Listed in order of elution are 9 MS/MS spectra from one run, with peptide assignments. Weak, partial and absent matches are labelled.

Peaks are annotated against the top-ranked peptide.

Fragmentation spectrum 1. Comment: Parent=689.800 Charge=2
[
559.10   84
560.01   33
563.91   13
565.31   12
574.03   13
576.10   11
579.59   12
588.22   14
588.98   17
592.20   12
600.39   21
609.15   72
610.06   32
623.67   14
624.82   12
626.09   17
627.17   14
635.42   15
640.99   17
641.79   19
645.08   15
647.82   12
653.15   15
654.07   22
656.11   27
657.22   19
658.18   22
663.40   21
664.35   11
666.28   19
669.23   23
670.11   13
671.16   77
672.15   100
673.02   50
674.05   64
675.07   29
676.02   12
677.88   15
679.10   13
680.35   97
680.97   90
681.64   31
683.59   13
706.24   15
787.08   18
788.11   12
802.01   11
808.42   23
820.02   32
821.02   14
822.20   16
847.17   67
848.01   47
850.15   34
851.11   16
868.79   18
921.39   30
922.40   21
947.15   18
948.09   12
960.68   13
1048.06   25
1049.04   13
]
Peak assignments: -
Likeliest peptide: none found

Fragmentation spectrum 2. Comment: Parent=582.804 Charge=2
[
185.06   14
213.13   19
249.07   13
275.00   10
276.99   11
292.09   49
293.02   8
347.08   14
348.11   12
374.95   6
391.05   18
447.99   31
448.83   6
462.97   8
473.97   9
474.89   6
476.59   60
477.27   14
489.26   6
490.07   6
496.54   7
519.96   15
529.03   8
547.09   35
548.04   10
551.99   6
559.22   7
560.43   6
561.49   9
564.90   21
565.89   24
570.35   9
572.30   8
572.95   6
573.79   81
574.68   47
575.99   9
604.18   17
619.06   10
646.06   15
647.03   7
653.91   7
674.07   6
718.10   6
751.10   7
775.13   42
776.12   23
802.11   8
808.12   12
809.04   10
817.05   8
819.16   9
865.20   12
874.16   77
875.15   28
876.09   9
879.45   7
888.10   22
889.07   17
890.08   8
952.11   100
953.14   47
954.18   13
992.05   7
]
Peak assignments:
  374.95 y3
  489.26 y4
  604.18 y5
  751.10 y6
  808.12 y7
  865.20 y8
  952.11 y9
  476.59 y9++
  213.13 b2
  185.06 a2
  573.79 precursor-H2O++
  953.14 y9 isotope
Likeliest peptide: LVSGGFDNTVR (confidence 90%)
Mods: none

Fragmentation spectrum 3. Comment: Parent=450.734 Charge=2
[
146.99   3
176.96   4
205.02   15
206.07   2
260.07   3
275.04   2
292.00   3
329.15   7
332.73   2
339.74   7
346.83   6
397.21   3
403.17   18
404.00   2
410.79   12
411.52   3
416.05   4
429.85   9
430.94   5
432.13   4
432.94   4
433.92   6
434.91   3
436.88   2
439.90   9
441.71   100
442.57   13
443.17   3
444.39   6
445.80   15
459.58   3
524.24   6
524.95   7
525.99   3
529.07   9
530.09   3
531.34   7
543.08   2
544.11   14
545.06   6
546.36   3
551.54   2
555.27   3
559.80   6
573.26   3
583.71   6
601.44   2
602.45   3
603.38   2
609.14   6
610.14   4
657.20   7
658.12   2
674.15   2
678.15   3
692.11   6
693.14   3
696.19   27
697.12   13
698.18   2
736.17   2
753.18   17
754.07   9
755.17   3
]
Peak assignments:
  146.99 y1
  260.07 y2
  445.80 y3
  609.14 y4
  696.19 y5
  753.18 y6
  205.02 b2
  292.00 b3
  678.15 y5-H2O
  176.96 a2
  441.71 precursor-H2O++
  697.12 y5 isotope
Likeliest peptide: FGSYWIK (confidence 85%)
Mods: none

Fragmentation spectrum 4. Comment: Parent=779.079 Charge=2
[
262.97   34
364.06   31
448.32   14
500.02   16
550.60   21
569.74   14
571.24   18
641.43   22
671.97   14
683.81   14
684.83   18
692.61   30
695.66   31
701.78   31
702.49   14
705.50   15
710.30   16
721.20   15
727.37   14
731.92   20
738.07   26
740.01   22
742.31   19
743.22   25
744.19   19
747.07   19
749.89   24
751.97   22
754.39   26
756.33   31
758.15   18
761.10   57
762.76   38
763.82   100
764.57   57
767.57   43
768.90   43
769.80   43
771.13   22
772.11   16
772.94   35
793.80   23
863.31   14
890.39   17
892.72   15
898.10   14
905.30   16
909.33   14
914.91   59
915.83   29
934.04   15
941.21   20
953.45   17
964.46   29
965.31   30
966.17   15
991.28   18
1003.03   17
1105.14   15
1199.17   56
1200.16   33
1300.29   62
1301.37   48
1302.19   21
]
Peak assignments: -
Likeliest peptide: unknown

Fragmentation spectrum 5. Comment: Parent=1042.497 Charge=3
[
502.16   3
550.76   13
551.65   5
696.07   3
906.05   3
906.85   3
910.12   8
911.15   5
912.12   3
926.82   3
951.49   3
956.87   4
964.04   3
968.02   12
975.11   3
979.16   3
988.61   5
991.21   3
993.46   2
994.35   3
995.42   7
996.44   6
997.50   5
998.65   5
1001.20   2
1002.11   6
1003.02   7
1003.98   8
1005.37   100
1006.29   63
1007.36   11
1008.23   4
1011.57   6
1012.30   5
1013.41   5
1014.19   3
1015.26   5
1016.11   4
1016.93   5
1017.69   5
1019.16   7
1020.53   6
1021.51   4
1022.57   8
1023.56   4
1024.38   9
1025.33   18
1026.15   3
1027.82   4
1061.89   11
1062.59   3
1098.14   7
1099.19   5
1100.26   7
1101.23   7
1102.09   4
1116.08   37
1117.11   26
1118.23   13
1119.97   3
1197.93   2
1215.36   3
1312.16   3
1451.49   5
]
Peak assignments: -
Likeliest peptide: unknown

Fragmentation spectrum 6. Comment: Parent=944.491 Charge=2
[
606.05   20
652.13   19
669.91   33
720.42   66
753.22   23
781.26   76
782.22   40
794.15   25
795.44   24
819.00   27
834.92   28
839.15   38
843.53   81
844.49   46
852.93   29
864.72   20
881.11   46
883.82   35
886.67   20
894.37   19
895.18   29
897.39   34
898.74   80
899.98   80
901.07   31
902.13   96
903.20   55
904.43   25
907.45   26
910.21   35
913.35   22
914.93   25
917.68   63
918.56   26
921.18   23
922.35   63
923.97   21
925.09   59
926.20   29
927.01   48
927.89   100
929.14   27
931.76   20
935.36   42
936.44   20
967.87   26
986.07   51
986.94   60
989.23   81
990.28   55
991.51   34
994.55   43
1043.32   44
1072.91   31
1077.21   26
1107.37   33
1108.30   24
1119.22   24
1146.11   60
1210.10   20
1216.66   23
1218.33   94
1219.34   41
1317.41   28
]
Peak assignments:
  902.13 y8
  989.23 y9
  1218.33 y11
  1317.41 y12
  886.67 y17++
  669.91 b7
  986.07 b10
  652.13 b7-H2O
  753.22 b8-H2O
  935.36 precursor-H2O++
  903.20 y8 isotope
  990.28 y9 isotope
  1219.34 y11 isotope
Likeliest peptide: DSPTGLVTQSPSIMDLVK (confidence 40%); alternatively DSPTGIVTQSPSIMDLVK (confidence 10%)
These differ only by I and L, which have the same mass.

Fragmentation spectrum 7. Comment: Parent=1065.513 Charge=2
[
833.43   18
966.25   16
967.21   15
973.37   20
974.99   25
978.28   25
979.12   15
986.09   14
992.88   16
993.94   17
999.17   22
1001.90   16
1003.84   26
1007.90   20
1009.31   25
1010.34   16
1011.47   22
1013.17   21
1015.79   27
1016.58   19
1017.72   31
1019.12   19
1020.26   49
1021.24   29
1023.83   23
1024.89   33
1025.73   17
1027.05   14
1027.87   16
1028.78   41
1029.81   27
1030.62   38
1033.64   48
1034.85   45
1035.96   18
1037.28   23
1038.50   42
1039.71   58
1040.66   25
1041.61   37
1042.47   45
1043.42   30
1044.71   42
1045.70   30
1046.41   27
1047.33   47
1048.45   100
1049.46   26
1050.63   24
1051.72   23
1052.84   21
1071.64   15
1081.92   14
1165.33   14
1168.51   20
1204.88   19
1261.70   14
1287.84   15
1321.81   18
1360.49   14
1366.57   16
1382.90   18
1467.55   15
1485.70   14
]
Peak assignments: -
Likeliest peptide: unassigned

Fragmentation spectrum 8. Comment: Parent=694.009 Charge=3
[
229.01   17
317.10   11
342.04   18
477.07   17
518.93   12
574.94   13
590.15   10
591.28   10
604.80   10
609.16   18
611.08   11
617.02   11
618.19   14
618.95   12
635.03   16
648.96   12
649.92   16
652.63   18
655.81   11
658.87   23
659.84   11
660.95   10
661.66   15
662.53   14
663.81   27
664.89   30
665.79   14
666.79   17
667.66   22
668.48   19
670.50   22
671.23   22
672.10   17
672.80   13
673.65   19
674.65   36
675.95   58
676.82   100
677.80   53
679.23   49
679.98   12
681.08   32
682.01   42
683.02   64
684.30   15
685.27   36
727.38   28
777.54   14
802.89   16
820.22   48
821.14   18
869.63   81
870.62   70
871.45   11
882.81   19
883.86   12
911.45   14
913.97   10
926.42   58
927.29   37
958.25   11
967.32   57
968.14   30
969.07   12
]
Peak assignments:
  317.10 y3
  477.07 y4
  590.15 y5
  618.19 y11++
  727.38 y13++
  820.22 y15++
  926.42 y17++
  229.01 b2
  342.04 b3
  682.01 b13++
  967.32 b18++
Likeliest peptide: DLIVSVMSAMGEEQIC(+57.02)GLK (confidence 80%)

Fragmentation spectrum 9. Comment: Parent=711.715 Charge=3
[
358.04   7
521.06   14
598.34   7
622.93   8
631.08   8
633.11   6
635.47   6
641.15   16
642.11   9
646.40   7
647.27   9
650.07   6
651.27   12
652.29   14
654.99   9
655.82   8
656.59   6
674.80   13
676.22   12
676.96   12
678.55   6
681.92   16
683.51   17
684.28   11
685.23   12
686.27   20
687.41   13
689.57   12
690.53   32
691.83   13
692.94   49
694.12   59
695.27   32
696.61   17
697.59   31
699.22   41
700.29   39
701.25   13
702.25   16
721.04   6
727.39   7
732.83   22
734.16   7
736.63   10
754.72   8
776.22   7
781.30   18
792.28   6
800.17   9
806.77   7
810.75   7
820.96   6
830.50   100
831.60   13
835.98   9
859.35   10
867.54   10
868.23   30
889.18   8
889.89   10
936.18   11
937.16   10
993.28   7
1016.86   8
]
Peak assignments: -
Likeliest peptide: unknown

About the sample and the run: Untargeted LC-MS runs of samples labelled Opuntia (prickly pear cactus), in two groups coded E and EndoR that were acquired on different occasions. Enzyme: trypsin. The spectra were recorded with CID fragmentation. Fragment masses are of low resolution, good to about 0.5 m/z.